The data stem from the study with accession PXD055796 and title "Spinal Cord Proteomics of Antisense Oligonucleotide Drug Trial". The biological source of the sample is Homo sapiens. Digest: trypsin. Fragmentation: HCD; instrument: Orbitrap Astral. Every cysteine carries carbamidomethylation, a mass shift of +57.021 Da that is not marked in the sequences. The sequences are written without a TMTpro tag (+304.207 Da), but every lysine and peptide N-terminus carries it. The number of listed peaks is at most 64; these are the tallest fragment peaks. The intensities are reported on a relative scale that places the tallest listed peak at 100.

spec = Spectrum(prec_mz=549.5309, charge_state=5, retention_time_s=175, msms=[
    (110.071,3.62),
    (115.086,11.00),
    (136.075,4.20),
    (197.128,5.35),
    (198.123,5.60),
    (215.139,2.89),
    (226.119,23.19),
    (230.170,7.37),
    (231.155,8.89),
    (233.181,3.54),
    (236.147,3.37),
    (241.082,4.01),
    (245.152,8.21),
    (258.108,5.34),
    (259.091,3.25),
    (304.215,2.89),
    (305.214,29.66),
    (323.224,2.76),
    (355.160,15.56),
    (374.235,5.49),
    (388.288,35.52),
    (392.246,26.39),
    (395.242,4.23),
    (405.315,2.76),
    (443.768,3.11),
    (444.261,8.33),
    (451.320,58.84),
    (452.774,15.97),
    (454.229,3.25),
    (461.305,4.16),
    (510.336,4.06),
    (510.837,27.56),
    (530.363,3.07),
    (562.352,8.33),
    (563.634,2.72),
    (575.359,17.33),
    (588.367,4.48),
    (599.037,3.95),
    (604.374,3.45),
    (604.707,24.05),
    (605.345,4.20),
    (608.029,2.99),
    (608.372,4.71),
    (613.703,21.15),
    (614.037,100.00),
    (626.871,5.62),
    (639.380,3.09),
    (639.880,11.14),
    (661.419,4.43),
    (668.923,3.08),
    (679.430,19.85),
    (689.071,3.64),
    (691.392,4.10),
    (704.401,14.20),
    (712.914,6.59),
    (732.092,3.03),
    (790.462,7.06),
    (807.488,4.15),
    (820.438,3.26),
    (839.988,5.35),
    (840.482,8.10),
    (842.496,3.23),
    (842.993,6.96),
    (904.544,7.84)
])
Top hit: SPVKEEEKPQEVK, probability 0.99
Elemental formula: C98[13C]28H211N21[15N]8O36; Calculated monoisotopic mass: 2742.6274 Da; Precursor error: -3.4 ppm; Species: Homo sapiens; Residues the ladder does not order: P2-V3
Explained peaks:
internal PV: 197.13
internal PQ-CO: 198.12
internal PQ: 226.12
internal EE-H2O: 241.08
internal QE: 258.11
internal EE: 259.09
intact tag: 305.21
internal PQE: 355.16
b1: 392.25
y4-H2O++: 395.24
y5-H2O++: 443.77
y5-NH3++: 444.26
y1: 451.32
y5++: 452.77
internal PQEV: 454.23
a2: 461.31
b4++: 510.84
internal KP: 530.36
internal KE: 562.35
b5++: 575.36
b3: 588.37
b8+++: 614.04
b6++: 639.88
y3-H2O: 661.42
y6++: 668.92
y3: 679.43
b10+++: 689.07
internal KEE: 691.39
b7++: 704.40
b11+++: 732.09
y4-NH3: 790.46
y4: 807.49
internal KEEE: 820.44
y5: 904.54